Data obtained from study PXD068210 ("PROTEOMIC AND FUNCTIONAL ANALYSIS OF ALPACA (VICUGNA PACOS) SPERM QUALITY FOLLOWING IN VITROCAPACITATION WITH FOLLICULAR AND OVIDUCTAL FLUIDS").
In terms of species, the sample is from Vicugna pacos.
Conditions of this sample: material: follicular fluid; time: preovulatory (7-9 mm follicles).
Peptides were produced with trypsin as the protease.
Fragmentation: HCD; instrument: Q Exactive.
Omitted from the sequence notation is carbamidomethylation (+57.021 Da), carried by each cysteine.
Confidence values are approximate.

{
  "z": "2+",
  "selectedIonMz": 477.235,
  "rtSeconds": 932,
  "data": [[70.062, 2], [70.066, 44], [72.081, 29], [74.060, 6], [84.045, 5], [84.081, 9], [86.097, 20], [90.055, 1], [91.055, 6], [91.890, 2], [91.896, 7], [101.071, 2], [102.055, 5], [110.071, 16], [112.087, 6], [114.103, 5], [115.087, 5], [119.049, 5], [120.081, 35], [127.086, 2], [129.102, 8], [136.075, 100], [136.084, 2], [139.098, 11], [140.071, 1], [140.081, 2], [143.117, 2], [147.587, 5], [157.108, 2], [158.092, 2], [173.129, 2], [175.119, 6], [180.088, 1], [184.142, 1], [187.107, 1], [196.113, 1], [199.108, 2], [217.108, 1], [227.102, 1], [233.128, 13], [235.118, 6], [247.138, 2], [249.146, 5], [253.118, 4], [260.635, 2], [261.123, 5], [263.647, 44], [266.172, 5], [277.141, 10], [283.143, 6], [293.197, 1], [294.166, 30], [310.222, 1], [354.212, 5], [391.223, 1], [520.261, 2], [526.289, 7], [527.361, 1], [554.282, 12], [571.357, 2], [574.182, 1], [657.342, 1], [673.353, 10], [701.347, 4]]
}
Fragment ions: immonium Y = 136.075; immonium P = 70.066; immonium F = 120.081; b2 = 294.166; immonium H = 110.071; int PY-CO = 233.128; b4 = 554.282; b2-NH3 = 277.141; a5 = 673.353; a4 = 526.289; immonium R-NH3 = 112.087; int HP = 235.118; a2 = 266.172; int PY = 261.123; y2 = 253.118; b5 = 701.347; y1 = 90.055; b3 = 391.223
Assignment: RHPYFYA - 45%; or none of these - 55%
Precursor neutral mass: 952.455 Da